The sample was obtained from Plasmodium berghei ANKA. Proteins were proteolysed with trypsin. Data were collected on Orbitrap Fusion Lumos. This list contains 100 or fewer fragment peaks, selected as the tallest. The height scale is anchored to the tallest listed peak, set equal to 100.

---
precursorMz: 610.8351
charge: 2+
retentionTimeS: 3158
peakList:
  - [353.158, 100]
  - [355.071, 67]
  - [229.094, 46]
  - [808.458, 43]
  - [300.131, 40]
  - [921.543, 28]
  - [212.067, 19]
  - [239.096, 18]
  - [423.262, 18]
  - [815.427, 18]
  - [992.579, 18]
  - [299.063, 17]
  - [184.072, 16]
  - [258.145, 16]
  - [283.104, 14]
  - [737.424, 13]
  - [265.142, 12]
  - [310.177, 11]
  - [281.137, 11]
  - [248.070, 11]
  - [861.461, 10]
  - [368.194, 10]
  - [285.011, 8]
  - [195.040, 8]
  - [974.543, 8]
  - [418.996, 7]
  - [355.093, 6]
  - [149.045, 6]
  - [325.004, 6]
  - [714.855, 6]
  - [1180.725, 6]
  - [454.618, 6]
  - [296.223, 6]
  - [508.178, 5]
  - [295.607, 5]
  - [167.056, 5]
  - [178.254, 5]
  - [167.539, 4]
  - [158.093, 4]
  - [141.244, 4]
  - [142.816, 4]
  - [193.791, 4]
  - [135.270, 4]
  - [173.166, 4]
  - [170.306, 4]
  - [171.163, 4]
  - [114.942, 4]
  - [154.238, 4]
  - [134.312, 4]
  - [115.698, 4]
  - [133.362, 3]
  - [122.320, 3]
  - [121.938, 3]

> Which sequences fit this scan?
NNALANSILYK
Estimated confidence: 99%

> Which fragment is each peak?
b2 (229.094) | y7 (808.458) | b3 (300.131) | y8 (921.543) | b2-NH3 (212.067) | y3 (423.262) | y9 (992.579) | b3-NH3 (283.104) | y6 (737.424) | y2 (310.177)